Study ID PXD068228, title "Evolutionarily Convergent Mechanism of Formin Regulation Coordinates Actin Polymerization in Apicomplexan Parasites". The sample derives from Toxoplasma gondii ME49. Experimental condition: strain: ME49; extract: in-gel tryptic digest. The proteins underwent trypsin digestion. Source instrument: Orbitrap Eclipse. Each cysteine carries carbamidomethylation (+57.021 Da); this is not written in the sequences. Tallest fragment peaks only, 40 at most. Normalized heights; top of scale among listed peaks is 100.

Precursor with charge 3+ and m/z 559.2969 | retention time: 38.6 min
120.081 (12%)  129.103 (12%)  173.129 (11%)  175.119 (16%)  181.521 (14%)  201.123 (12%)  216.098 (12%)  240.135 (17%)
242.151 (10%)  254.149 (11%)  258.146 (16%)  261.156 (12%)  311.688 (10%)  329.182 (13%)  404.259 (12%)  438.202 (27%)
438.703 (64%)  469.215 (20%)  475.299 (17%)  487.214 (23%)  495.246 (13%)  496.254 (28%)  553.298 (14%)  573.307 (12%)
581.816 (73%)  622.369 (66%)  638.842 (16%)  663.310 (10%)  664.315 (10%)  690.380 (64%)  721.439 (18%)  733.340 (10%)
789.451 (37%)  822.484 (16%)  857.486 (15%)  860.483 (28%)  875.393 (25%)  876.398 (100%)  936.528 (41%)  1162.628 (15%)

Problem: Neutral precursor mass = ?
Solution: Subtract 1.00728 from the m/z and multiply the result by 3: 1674.869 Da.

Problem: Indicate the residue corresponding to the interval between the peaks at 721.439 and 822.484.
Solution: The gap equals 101.045 and corresponds to threonine (T), which has a residue mass of 101.048.

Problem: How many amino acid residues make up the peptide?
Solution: The peptide is 15 residues long.

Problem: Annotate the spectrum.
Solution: 175.119 (y1 +R), 404.259 (y3 +TK), 475.299 (y4 +A), 622.369 (y5 +F), 311.688 (y5(2+)), 721.439 (y6 +V), 822.484 (y7 +T), 936.528 (y8 +N), 1162.628 (y10 +PE), 581.816 (y10(2+)), 638.842 (y11(2+) +N), 573.307 (y10-NH3(2+)), 496.254 (b5-H2O), 553.298 (parent-H2O(3+)), 120.081 (Imm-F)

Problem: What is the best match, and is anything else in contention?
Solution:
#1 QAVTNPENTVFATKR, probability 99%
Likely also present: GSLAVGSAALGSK (2+), giving 258.146 (b3), 329.182 (b4), 690.380 (y8), 789.451 (y9), 860.483 (y10)